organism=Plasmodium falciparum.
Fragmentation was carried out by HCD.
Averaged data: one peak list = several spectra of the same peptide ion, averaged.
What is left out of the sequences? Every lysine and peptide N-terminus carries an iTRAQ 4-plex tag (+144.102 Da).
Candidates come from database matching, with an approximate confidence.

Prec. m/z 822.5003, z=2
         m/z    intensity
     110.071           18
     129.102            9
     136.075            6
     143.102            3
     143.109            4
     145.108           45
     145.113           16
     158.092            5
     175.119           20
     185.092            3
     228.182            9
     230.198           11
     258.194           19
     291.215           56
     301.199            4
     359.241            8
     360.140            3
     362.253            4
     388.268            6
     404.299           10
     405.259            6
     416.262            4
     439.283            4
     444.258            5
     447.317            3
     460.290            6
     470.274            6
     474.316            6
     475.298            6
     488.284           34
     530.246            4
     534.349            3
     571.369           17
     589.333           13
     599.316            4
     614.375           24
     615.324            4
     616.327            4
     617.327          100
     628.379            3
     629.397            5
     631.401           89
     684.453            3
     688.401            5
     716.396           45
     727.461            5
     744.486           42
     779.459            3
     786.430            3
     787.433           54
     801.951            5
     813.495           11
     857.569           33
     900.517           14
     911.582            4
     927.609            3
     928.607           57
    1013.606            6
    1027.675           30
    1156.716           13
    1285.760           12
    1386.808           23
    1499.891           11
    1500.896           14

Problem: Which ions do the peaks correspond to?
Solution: y1 +R (175.12); y2 +K (447.32); y3 +S (534.35); y4 +P (631.40); y5 +I (744.49); y6 +I (857.57); y7 +A (928.61); y8 +V (1027.68); y9 +E (1156.72); y10 +E (1285.76); y11 +T (1386.81); b1 +I (258.19); b2 +T (359.24); b3 +E (488.28); b4 +E (617.33); b5 +V (716.40); b6 +A (787.43); b7 +I (900.52); b8 +I (1013.61); y1-NH3 (158.09); y4-NH3 (614.38); y5-NH3 (727.46); y7-NH3 (911.58); b3-H2O (470.27); b4-H2O (599.32); a1 (230.20); a3 (460.29); a4 (589.33); a5 (688.40); precursor-H2O 2+ (813.50); int PS (185.09); int TEE (360.14); intact tag (145.11)

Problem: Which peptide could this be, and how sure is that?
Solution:
1) ITEEVAIIPSKR (confident, 99%)

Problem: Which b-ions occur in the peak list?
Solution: b1, b2, b3, b4, b5, b6, b7 and b8.